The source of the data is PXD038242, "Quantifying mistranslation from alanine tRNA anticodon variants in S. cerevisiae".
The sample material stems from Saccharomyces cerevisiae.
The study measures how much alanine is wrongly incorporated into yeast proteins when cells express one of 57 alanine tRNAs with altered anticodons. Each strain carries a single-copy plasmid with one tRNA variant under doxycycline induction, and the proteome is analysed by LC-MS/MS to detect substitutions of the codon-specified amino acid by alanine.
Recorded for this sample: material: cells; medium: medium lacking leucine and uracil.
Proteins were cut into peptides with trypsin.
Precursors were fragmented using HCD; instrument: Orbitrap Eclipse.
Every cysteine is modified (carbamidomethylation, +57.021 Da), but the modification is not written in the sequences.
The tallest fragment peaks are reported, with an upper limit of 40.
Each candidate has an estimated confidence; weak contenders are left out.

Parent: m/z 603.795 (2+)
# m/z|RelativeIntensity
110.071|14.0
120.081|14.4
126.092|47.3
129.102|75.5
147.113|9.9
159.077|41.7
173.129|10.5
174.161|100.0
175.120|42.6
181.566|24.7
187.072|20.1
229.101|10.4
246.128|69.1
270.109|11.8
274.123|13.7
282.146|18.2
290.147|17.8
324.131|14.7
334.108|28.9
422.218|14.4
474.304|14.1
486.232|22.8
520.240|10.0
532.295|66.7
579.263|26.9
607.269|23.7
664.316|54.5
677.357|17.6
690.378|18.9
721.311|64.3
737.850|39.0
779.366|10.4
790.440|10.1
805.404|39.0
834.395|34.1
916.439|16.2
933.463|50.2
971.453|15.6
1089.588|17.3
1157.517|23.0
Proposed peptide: CLQDTDVSIR (confidence 99%)
Formula: C48H83N15O19S | Calculated mass: 1205.5710 Da | Intensity explained: 22% | Backbone bonds with an ion: 5 of 9 | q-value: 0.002 | Protein match: AP-1 complex subunit gamma-1 (APL4, Q12028) | Position in protein: 383-392 | Observed mass: 1205.575 Da | Order not fixed by the main ion series: C1-L2, T5-D6, V7-I9
Fragment matches:
y(1): 175.120
a(2): 246.128
b(2): 274.123
y(4): 474.304
y(6): 690.378
y(7): 805.404
y(8)-NH3: 916.439
y(8): 933.463